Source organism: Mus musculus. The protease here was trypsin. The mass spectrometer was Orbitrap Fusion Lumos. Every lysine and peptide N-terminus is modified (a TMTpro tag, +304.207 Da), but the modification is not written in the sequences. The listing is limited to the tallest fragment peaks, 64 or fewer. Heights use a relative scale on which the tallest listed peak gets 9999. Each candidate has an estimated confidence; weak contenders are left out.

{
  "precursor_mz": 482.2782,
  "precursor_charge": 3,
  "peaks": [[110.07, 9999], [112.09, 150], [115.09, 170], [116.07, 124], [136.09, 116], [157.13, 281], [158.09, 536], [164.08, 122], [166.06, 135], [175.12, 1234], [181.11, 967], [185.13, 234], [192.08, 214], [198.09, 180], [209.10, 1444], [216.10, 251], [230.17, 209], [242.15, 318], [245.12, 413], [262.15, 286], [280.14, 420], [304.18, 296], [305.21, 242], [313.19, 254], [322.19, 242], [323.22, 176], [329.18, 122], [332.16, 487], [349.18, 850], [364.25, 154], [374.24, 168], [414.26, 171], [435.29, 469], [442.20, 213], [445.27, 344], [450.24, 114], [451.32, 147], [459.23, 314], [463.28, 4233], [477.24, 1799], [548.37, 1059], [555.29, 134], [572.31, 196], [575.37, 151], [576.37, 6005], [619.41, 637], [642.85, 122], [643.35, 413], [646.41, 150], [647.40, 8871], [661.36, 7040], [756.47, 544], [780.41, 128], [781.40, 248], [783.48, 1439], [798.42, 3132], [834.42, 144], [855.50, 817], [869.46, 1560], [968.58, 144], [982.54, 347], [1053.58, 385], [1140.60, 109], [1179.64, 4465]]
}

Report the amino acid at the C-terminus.
Arginine, symbol R.

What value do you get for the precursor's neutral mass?
1443.813 Da; that is (m/z − 1.00728) times 3.

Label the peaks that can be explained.
110.07 = immonium H; 112.09 = immonium R-NH3; 157.13 = AL-CO internal; 158.09 = y1-NH3; 175.12 = y1; 181.11 = AH-CO internal; 185.13 = AL internal; 198.09 = QS-H2O internal; 209.10 = AH internal; 216.10 = QS internal; 242.15 = LQ internal; 245.12 = y2-NH3; 262.15 = y2; 280.14 = AHA internal; 305.21 = cleaved tag; 313.19 = ALQ internal; 322.19 = LAH internal; 329.18 = LQS internal; 332.16 = y3-NH3; 349.18 = y3; 364.25 = a1; 435.29 = a2; 445.27 = b2-H2O; 450.24 = HALQ internal; 459.23 = y4-H2O; 463.28 = b2; 477.24 = y4; 548.37 = a3; 572.31 = y5-H2O; 576.37 = b3; 619.41 = a4; 643.35 = y6-H2O; 647.40 = b4; 661.36 = y6; 780.41 = y7-H2O; 781.40 = y7-NH3; 798.42 = y7; 855.50 = b6; 869.46 = y8; 968.58 = b7; 982.54 = y9; 1053.58 = y10

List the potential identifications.
SALAHALQSSR, 99%

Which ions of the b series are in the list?
b2, b3, b4, b6 and b7.